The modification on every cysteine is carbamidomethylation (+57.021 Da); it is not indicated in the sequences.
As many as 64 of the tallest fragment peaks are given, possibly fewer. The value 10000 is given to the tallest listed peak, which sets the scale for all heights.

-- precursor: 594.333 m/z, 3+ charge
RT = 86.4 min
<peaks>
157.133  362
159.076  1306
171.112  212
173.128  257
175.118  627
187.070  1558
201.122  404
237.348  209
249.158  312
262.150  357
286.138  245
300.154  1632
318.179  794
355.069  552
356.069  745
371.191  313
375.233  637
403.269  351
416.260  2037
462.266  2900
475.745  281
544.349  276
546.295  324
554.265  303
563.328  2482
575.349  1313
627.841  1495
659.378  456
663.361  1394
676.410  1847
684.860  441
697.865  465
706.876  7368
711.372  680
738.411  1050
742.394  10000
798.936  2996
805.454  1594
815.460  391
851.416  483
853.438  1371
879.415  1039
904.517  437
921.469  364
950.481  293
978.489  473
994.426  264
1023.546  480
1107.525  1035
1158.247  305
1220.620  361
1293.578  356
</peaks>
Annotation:
  175.118 y1 +R
  262.150 y2 +S
  375.233 y3 +L
  462.266 y4 +S
  575.349 y5 +L
  738.411 y6 +Y
  853.438 y7 +D
  1023.546 y9 +GL
  171.112 b2 +LG
  318.179 b3 +F
  544.349 b5 +LL
  659.378 b6 +D
  815.460 b8 +VG
  1220.620 y11-17
Match: LGFLLDVGLDYLSLSR, probability 99%
PTMs: none; Bond coverage: 13 of 15; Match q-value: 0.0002; Measured neutral mass: 1779.977 Da

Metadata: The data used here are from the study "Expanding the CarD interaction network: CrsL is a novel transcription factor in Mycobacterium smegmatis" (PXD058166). In terms of species, the sample is from Mycolicibacterium smegmatis. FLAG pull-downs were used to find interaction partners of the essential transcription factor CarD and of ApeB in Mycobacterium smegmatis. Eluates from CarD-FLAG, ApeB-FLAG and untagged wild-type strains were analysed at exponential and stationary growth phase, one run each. Sample conditions: material: cells; genotype: CarD-FLAG; treatment: anhydrotetracycline induction; dose: 1 ng/mL anhydrotetracycline; time: exponential phase (6 h); medium: Middlebrook 7H9 with 0.2% glycerol and 0.05% Tween 80; extract: anti-FLAG immunoprecipitation eluate. Protease used: trypsin. Instrument: Orbitrap Fusion Lumos; fragmentation: HCD.